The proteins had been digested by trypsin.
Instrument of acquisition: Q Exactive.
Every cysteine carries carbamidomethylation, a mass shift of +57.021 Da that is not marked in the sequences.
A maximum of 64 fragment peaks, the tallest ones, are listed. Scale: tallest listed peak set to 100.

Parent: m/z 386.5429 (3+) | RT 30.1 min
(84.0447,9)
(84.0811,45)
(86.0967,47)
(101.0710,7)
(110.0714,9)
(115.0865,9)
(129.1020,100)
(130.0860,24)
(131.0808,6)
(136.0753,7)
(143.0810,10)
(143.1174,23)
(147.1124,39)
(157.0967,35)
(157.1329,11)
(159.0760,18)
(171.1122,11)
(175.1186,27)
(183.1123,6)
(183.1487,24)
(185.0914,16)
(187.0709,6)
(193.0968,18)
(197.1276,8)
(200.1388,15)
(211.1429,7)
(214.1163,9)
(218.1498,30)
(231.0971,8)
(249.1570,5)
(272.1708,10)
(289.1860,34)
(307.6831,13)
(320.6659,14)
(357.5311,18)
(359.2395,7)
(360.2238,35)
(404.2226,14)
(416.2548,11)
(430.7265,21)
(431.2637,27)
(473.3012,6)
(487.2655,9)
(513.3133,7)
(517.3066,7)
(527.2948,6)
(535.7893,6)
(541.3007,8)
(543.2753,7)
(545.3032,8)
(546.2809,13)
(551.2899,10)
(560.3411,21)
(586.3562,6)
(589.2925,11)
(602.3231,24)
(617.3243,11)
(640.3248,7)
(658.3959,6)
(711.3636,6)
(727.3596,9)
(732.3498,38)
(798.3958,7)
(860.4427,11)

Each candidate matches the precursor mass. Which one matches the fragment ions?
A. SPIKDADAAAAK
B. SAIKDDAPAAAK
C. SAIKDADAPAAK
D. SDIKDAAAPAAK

SPIKDADAAAAK, choice A.

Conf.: 0.99
Assignments: 129.1020 (y1-H2O), 86.0967 (immonium L/I), 84.0811 (immonium K-NH3), 147.1124 (y1), 732.3498 (y8), 360.2238 (y4), 157.0967 (a2), 289.1860 (y3), 218.1498 (y2), 431.2637 (y5), 183.1487 (int PI-CO), 130.0860 (y1-NH3), 430.7265 (y9 2+), 159.0760 (int DA-CO), 357.5311 (y11 3+), 185.0914 (b2), 200.1388 (y2-H2O), 546.2809 (y6), 860.4427 (y9), 617.3243 (y7), 143.0810 (int AA), 487.2655 (y10 2+), 115.0865 (int AA-CO), 214.1163 (int AAA), 727.3596 (b7), 541.3007 (b5), 640.3248 (int PIKDAD), 211.1429 (int PI), 798.3958 (b8), 187.0709 (int DA), 535.7893 (y11 2+)